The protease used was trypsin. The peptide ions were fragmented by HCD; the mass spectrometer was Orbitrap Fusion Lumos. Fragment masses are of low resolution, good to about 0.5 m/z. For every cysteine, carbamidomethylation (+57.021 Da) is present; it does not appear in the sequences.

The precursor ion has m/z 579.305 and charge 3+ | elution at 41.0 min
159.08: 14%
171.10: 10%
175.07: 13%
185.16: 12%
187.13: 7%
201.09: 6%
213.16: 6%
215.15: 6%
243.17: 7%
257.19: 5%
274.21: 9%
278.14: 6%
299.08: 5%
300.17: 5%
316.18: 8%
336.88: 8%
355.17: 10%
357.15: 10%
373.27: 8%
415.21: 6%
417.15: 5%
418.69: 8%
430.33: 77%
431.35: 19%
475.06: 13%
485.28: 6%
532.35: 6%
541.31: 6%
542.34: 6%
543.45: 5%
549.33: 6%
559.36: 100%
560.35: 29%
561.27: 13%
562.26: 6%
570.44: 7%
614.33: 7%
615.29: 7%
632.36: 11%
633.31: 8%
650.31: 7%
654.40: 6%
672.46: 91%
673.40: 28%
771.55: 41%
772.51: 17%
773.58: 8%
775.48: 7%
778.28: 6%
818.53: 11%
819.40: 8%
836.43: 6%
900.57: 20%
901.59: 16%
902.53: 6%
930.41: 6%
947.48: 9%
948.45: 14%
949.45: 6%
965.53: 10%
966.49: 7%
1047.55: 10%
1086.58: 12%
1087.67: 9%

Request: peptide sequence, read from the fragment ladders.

The precursor ion (m/z 579.305, charge 3+) has a neutral mass of 1734.893 Da.

y ions, from the C-terminus, starting at water plus a proton (19.018):
y1 175.07: +156.05 = R
y2 274.21: +99.14 = V
y3 373.27: +99.06 = V
y4 430.33: +57.06 = G
y5 559.36: +129.03 = E
y6 672.46: +113.10 = L/I
y7 771.55: +99.09 = V
y8 900.57: +129.02 = E
y9 1086.58: +186.01 = W
MH+ - last y ion: 649.32 = an unread stretch

b ladder from the N-terminus, baseline proton = 1.007:
b2 171.10: +170.09 = possibly A + V, or G + L/I (order not shown)
b 549.33: +378.23 = an unread stretch
b 650.31: +100.98 = T
b 836.43: +186.12 = W
b 965.53: +129.10 = E

So far the sequence reads <gap 170.09><gap 378.23>TWEVLEGVVR, with masses in place of the unread parts. I and L are not distinguished.

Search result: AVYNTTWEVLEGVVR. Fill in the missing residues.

- AV: calculated 170.106, observed 170.09
- YNT: calculated 378.154, observed 378.23
Its calculated mass is 1734.894 Da, and the precursor gives 1734.893.

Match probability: 99%
Ion assignments: 159.08 is imm. W; 171.10 is b2; 175.07 is y1; 187.13 is y3^2; 257.19 is y2-17; 274.21 is y2; 316.18 is b3-18; 336.88 is y6^2; 373.27 is y3; 418.69 is b7^2; 430.33 is y4; 431.35 is y4 iso1; 541.31 is y5-18; 549.33 is b5; 559.36 is y5; 560.35 is y5 iso1; 632.36 is b6-18; 650.31 is b6; 672.46 is y6; 673.40 is y6 iso1; 771.55 is y7; 772.51 is y7 iso1; 818.53 is b7-18; 836.43 is b7; 900.57 is y8; 947.48 is b8-18; 948.45 is b8-17; 949.45 is b8-17 iso1; 965.53 is b8; 966.49 is b8 iso1; 1047.55 is b9-17; 1086.58 is y9; 1087.67 is y9 iso1